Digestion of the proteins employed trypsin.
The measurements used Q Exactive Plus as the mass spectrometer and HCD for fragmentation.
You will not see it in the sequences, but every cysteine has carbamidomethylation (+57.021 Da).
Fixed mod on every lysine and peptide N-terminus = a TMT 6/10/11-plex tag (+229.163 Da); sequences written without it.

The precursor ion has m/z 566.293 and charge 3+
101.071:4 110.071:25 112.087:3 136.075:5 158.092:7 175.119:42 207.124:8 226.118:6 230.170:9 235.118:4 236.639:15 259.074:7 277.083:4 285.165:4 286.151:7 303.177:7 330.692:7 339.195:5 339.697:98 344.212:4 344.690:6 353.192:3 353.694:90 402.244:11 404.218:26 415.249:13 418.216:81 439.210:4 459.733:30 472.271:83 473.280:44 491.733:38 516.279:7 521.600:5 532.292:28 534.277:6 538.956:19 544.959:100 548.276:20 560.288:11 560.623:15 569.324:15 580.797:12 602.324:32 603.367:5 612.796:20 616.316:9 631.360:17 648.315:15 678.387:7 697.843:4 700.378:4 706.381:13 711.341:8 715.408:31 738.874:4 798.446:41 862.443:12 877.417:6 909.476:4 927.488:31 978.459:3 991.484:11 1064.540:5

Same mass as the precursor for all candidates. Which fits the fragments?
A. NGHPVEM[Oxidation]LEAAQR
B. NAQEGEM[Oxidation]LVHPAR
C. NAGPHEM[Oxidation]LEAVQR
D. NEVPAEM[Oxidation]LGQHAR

The answer is C, NAGPHEM[Oxidation]LEAVQR.

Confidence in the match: 99%
Annotated peaks: 101.071 (Q immonium), 110.071 (H immonium), 112.087 (R-NH3 immonium), 158.092 (y1-NH3), 175.119 (y1), 207.124 (int PH-CO), 226.118 (int AGP), 230.170 (cleaved tag), 235.118 (int PH), 259.074 (int EM[Oxidation]-H2O), 277.083 (int EM[Oxidation]), 285.165 (y2-H2O), 286.151 (y2-NH3), 303.177 (y2), 344.212 (b1), 344.690 (b5-H2O^2), 353.694 (b5^2), 402.244 (y3), 415.249 (b2), 418.216 (b6^2), 472.271 (b3), 473.280 (y4), 491.733 (b7^2), 544.959 (precursor-CH4SO^3), 548.276 (b8^2), 560.288 (precursor-H2O^3), 560.623 (precursor-H2O^3 isotope), 569.324 (b4), 602.324 (y5), 612.796 (b9^2), 648.315 (b10^2), 678.387 (a5), 697.843 (b11^2), 706.381 (b5), 715.408 (y6), 798.446 (y7-CH4SO), 862.443 (y7), 927.488 (y8-CH4SO), 991.484 (y8), 1064.540 (y9-CH4SO)